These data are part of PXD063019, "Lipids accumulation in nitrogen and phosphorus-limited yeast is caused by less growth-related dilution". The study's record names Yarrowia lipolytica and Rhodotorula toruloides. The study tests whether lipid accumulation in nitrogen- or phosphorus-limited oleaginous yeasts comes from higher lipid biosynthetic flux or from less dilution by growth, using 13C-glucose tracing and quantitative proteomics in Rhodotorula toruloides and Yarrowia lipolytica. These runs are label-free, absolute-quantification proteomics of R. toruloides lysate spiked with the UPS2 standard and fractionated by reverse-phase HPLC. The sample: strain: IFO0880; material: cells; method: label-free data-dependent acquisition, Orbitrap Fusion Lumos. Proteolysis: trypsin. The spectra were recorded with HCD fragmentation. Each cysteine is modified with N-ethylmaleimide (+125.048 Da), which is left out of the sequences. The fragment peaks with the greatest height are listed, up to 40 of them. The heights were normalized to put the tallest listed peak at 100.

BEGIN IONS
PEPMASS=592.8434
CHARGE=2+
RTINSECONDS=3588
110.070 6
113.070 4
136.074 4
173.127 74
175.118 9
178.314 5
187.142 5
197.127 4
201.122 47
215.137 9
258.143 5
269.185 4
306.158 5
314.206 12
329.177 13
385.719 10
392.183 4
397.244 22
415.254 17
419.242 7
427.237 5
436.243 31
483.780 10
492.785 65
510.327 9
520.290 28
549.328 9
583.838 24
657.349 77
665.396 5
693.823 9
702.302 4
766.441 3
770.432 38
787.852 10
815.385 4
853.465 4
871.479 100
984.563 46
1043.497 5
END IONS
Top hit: SLITLHTIMR
Confidence: 99%
Close rivals: n/a
Elemental formula: C52H93N15O14S
Error: -2.1 ppm
Bond coverage: 9 of 9
Interpreted peaks:
175.118 y1
306.158 y2
419.242 y3
520.290 y4
657.349 y5
329.177 y5²⁺
770.432 y6
385.719 y6²⁺
871.479 y7
436.243 y7²⁺
984.563 y8
492.785 y8²⁺
549.328 y9²⁺
201.122 b2
314.206 b3
415.254 b4
665.396 b6
766.441 b7
853.465 y7-H2O
427.237 y7-H2O²⁺
483.780 y8-H2O²⁺
397.244 b4-H2O
510.327 b5-H2O
173.127 a2
583.838 prec-H2O²⁺
187.142 internal-IT-CO
197.127 internal-IT-H2O
215.137 internal-IT
110.070 Imm-H